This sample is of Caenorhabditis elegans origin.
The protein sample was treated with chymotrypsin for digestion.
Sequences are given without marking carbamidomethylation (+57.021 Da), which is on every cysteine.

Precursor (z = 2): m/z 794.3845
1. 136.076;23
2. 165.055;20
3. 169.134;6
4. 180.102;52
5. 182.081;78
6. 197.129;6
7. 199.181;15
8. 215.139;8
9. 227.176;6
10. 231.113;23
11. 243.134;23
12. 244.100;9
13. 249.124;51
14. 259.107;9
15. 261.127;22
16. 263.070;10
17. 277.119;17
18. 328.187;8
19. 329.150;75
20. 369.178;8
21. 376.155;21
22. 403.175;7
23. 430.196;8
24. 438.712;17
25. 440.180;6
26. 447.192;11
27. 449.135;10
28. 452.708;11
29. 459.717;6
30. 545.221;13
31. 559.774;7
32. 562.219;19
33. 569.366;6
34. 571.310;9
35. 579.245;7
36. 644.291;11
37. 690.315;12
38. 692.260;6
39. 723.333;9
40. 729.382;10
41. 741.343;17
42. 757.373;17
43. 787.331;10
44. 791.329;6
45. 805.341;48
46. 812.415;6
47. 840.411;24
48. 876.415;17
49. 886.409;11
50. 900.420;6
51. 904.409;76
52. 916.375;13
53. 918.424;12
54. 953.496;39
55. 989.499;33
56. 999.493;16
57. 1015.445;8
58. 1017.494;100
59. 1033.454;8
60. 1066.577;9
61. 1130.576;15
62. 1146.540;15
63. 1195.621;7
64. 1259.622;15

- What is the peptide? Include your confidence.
  IM(ox)DADKDVLIEFY (near certain)

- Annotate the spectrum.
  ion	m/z
Y immonium	136.076
y1	182.081
b2-CH4SO	197.129
int. LI-CO	199.181
int. IE-CO	215.139
int. LI	227.176
int. IE	243.134
int. EF-CO	249.124
int. EF-H2O	259.107
b2	261.127
int. M(ox)D	263.070
int. EF	277.119
int. DVL	328.187
y2	329.150
b3	376.155
b7^2	403.175
int. DADK	430.196
y3-H2O	440.180
b4	447.192
int. M(ox)DAD	449.135
b8^2	452.708
b5	562.219
b6	690.315
b7-CH4SO	741.343
b7-H2O	787.331
b7	805.341
b8-CH4SO	840.411
a8	876.415
b8	904.409
b9-CH4SO	953.496
a9	989.499
b9	1017.494
b10-CH4SO	1066.577
b10	1130.576
b11-CH4SO	1195.621
b11	1259.622

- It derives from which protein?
  Protein disulfide-isomerase (pdi-3, G5ED07), residues 376 to 388.

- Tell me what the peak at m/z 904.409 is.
  m/z: 904.409 | Ion: b8 | Description: the first 8 residues (IMDADKDV), charge 1+

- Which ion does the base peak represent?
  The annotation at m/z 1017.494 is b9, which stands for the first 9 residues (IMDADKDVL), charge 1+.

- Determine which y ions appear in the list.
  y1 and y2.